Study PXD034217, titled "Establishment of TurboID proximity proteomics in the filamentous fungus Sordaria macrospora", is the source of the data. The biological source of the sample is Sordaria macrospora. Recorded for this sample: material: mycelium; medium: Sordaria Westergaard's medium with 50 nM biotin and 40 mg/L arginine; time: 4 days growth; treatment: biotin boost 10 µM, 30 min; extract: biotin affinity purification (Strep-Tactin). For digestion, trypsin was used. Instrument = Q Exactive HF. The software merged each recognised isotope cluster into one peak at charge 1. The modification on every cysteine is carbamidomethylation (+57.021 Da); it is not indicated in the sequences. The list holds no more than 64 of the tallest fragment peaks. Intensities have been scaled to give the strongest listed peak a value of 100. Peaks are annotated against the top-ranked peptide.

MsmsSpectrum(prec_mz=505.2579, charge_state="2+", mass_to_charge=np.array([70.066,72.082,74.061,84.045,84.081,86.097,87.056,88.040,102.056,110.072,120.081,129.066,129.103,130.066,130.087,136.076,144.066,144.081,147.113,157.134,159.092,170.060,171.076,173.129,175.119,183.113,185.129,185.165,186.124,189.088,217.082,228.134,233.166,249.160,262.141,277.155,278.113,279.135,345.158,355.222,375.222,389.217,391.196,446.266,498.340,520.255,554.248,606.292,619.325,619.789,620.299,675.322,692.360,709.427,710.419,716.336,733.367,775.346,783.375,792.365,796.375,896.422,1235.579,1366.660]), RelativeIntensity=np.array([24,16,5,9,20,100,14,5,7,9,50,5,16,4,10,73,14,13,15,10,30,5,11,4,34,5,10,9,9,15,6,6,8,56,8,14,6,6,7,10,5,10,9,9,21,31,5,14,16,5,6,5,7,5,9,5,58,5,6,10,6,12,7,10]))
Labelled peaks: 175.119 y1, 389.217 y3, 520.255 y4, 619.325 y5, 733.367 y6, 277.155 b2, 391.196 b3, 716.336 y6-NH3, 249.160 a2, 278.113 int(YN), 345.158 int(NVM), 72.082 immonium V, 86.097 immonium L/I, 87.056 immonium N, 88.040 immonium D, 136.076 immonium Y
Potential peptides:
#1 LYNVMVDR (confidence 0.99)
Modified residues: none | Molecular formula: C44H72N12O13S | Precursor error: -5.0 ppm | Intensity explained: 48% | Cleavages seen: 5 of 7 | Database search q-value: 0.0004 | Protein match: TATA-binding protein interacting (TIP20) domain-containing protein (SMACR_07972, A0A8S8ZMD9) | Location: 677-684 | Precursor neutral mass: 1008.501 Da | Residues whose order the peaks leave open: L1-Y2, V6-D7